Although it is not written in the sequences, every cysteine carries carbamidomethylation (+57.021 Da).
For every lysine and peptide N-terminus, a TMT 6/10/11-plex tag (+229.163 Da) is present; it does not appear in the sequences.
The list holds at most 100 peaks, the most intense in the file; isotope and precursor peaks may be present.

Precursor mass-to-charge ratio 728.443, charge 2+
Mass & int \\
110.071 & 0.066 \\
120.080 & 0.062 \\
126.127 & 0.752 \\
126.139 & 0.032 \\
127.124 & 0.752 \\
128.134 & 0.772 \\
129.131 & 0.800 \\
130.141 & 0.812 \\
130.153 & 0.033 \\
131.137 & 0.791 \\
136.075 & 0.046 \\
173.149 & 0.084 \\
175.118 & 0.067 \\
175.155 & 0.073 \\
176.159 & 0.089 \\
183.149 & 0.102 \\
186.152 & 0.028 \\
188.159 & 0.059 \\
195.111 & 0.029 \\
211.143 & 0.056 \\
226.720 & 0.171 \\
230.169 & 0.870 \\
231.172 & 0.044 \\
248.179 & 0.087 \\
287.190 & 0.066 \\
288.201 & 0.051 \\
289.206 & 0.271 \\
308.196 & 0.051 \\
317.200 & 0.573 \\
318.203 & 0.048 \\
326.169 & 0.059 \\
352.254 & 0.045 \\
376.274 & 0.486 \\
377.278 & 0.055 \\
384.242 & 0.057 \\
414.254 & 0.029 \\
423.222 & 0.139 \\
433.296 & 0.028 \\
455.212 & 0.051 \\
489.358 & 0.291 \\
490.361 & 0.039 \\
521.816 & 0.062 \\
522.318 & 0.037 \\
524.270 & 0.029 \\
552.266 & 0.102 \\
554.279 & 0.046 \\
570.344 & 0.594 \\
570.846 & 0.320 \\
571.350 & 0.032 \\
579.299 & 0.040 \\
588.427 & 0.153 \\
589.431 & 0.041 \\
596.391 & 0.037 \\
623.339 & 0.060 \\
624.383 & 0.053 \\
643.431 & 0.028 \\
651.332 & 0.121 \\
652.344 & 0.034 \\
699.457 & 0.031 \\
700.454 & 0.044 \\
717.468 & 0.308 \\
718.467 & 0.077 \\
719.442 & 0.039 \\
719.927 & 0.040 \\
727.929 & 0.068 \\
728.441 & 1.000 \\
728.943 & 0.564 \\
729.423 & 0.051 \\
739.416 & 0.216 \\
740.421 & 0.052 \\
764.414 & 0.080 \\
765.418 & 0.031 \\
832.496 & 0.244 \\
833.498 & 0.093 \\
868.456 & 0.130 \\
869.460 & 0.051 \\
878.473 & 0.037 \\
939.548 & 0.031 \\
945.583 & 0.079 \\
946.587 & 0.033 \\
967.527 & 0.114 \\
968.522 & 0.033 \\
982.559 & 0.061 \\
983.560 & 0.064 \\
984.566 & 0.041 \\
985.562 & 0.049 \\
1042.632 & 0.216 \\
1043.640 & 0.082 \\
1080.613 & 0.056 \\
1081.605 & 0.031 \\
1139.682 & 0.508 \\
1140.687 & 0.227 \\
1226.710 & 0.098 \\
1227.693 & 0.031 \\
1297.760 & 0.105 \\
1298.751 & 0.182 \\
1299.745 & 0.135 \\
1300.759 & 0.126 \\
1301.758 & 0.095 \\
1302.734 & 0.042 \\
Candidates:
1. SPPIDEVIK: 99%
PTMs: only the fixed ones
Theoretical neutral mass: 1454.8750 Da
Measured neutral mass: 1454.871 Da
Order taken from the database: none
Assignments: 126.127 -> reporter; 127.124 -> reporter; 128.134 -> reporter; 129.131 -> reporter; 130.141 -> reporter; 131.137 -> reporter; 183.149 -> int PI-CO; 195.111 -> int PP; 211.143 -> int PI; 230.169 -> tag ion; 231.172 -> tag ion M+1; 289.206 -> a1+; 308.196 -> int PPI; 317.200 -> b1+; 318.203 -> b1+ M+1; 326.169 -> int PID; 376.274 -> y1+; 377.278 -> y1+ M+1; 414.254 -> b2+; 423.222 -> int PPID; 455.212 -> int PIDE; 489.358 -> y2+; 490.361 -> y2+ M+1; 521.816 -> y7++; 522.318 -> y7++ M+1; 552.266 -> int PPIDE; 554.279 -> int PIDEV; 570.344 -> y8++; 570.846 -> y8++ M+1; 571.350 -> y8++ M+2; 588.427 -> y3+; 589.431 -> y3+ M+1; 596.391 -> a4+; 624.383 -> b4+; 651.332 -> int PPIDEV; 652.344 -> int PPIDEV M+1; 699.457 -> y4-H2O+; 717.468 -> y4+; 718.467 -> y4+ M+1; 719.442 -> precursor-H2O++; 719.927 -> precursor-NH3++; 728.441 -> precursor++; 728.943 -> precursor++ M+1; 739.416 -> b5+; 740.421 -> b5+ M+1; 832.496 -> y5+; 833.498 -> y5+ M+1; 868.456 -> b6+; 869.460 -> b6+ M+1; 945.583 -> y6+; 946.587 -> y6+ M+1; 967.527 -> b7+; 968.522 -> b7+ M+1; 1042.632 -> y7+; 1043.640 -> y7+ M+1; 1080.613 -> b8+; 1081.605 -> b8+ M+1; 1139.682 -> y8+; 1140.687 -> y8+ M+1

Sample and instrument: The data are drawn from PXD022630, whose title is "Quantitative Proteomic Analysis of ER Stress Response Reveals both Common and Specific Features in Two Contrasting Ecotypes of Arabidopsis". This sample is of Arabidopsis thaliana origin. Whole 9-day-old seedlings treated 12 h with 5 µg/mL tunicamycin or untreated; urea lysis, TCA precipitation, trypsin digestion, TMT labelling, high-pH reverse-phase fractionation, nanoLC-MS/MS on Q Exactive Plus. Proteins were cut into peptides with trypsin. Peptide fragmentation: HCD.